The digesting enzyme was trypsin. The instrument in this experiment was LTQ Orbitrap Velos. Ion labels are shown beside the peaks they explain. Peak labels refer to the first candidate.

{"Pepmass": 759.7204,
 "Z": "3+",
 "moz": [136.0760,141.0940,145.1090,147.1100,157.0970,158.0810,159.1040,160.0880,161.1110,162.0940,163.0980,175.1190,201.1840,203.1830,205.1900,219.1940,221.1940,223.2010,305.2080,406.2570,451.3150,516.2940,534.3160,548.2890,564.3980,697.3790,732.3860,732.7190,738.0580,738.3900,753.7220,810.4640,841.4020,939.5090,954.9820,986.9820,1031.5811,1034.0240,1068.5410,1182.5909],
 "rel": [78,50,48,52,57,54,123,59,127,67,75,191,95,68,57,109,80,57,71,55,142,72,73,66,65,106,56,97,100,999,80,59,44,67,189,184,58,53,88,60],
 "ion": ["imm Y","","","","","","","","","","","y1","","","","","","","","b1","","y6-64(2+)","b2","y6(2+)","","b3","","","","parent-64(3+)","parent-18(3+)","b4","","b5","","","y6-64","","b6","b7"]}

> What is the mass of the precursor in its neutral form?
Mass (neutral) 2276.139 Da, computed as (m/z − 1.00728) × 3.

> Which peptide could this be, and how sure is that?
[iTRAQ8plex]-TQYLEENPEM[Oxidation]K[iTRAQ8plex]DR
ID confidence: 99%

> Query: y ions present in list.
y1 and y6.